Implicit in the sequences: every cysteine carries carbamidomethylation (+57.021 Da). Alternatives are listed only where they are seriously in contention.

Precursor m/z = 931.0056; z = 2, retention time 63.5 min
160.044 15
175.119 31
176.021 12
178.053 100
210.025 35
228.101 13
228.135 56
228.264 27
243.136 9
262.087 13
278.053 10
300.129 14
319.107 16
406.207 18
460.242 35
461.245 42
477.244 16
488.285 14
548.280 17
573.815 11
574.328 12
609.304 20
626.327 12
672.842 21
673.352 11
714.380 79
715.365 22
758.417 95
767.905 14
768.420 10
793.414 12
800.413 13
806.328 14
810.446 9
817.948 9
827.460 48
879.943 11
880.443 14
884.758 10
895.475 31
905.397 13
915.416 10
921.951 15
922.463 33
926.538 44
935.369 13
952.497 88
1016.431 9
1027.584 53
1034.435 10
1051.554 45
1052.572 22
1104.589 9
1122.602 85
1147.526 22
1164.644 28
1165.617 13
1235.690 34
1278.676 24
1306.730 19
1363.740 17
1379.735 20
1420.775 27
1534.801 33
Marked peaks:
y(1) +R: 175.119
y(4) +SGS: 406.207
y(5) +A: 477.244
y(6) +A: 548.280
y(8) +PL: 758.417
y(9) +H: 895.475
y(10) +G: 952.497
y(11) +V: 1051.554
y(12) +A: 1122.602
y(13) +I: 1235.690
y(14) +A: 1306.730
y(15) +G: 1363.740
y(16) +G: 1420.775
y(17) +N: 1534.801
y(17)^2+: 767.905
b(2) +LN: 228.135
b(7): 626.327
b(9) +IA: 810.446
y(12)-18: 1104.589
b(7)-17: 609.304
b(9)-17: 793.414
NGGA internal: 300.129
Top hit: LNVNGGAIAVGHPLAASGSR
Chance of being right: 0.99
Modified residues: none | Molecular formula: C79H133N27O25 | Theoretical neutral mass: 1859.9966 Da | Error: +0.0 ppm | Cleavages seen: 15 of 19 | From protein: 3-ketoacyl-CoA thiolase, mitochondrial (LOC112452516, A0A6J1PH02) | Protein positions: 343-362 | Order not fixed by the main ion series: L1-N2, P13-L14, S17-S19
Probable second peptide in the scan: TCGYTNHTVLPEALER (2+, m/z 930.95): b(2) 262.087, b(3) 319.107, y(4) 488.285, y(6) 714.380, y(7) 827.460, y(8) 926.538, b(8) 935.369, y(9) 1027.584, b(9) 1034.435, b(10) 1147.526, y(10) 1164.644, y(11) 1278.676, y(12) 1379.735

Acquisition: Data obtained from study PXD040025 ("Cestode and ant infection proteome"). The sample analysed here came from Temnothorax nylanderi. The protein sample was treated with trypsin for digestion. Recorded with HCD fragmentation (instrument: Q Exactive HF).